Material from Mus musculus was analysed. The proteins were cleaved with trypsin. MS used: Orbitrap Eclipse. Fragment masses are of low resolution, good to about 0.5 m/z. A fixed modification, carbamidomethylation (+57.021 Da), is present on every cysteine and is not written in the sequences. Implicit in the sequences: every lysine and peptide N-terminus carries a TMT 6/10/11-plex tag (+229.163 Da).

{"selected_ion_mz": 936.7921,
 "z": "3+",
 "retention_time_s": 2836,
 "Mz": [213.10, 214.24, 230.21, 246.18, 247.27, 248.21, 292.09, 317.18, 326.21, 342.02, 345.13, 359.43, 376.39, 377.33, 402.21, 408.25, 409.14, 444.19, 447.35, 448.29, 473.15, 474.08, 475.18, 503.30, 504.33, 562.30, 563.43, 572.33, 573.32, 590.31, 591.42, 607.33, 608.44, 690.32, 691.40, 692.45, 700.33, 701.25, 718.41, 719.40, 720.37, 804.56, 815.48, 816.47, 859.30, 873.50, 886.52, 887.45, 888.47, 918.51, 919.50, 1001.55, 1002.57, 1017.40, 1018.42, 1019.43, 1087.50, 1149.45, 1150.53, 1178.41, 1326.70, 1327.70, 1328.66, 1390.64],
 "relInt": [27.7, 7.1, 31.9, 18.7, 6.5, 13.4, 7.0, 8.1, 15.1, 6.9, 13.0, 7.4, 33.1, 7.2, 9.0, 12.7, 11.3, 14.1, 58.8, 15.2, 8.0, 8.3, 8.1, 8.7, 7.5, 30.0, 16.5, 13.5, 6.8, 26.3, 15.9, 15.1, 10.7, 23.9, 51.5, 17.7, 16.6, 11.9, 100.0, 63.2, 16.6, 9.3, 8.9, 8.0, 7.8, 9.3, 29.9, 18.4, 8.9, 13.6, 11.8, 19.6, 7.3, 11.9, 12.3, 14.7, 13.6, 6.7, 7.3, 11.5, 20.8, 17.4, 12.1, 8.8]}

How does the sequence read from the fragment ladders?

A neutral mass of 2807.354 Da follows from the precursor at m/z 936.7921 with charge 3+.

y series, read from the C-terminus, starting from water plus a proton (19.018):
y1 376.39: +357.37 = K(+229.16)
y2 447.35: +70.96 = A
y3 562.30: +114.95 = D
y4 691.40: +129.10 = E
y5 804.56: +113.16 = L/I
y6 918.51: +113.95 = N
y 1390.64: +472.13 = a gap, perhaps D + K(+229.16)
The last y ion falls 1417.72 short of MH+, which corresponds to residues left unassigned

b series | from N-terminus | start H+ (1.007):
b1 345.13: +344.12 = D with the terminal +229.16
b2 402.21: +57.08 = G
b3 503.30: +101.09 = T
b4 590.31: +87.01 = S
b5 718.41: +128.10 = Q
b6 815.48: +97.07 = P
b7 886.52: +71.04 = A
b8 1017.40: +130.88 = M

From b 1017.40, y 1390.64 and the neutral mass: 401.33 = residues left unassigned

Result: DGTSQPAM[401.33 Da][472.13 Da]NLEDAK, incomplete where a mass is shown. L is written for L/I.

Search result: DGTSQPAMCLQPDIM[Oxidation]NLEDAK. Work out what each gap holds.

401.33: C[Carbamidomethyl]LQ, 401.173 by calculation
472.13: PDIM[Oxidation], 472.199 by calculation
Peptide mass: 2807.355 Da (calculated).

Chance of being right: 0.95
What each peak is: 317.18 (a(1)); 345.13 (b(1)); 359.43 (y(1)-NH3); 376.39 (y(1)); 377.33 (y(1) isotope); 402.21 (b(2)); 408.25 (b(6) 2+); 447.35 (y(2)); 448.29 (y(2) isotope); 503.30 (b(3)); 562.30 (y(3)); 572.33 (b(4)-H2O); 573.32 (b(4)-H2O isotope); 590.31 (b(4)); 691.40 (y(4)); 692.45 (y(4) isotope); 700.33 (b(5)-H2O); 718.41 (b(5)); 804.56 (y(5)); 815.48 (b(6)); 886.52 (b(7)); 887.45 (b(7) isotope); 918.51 (y(6)); 1017.40 (b(8)); 1390.64 (y(10))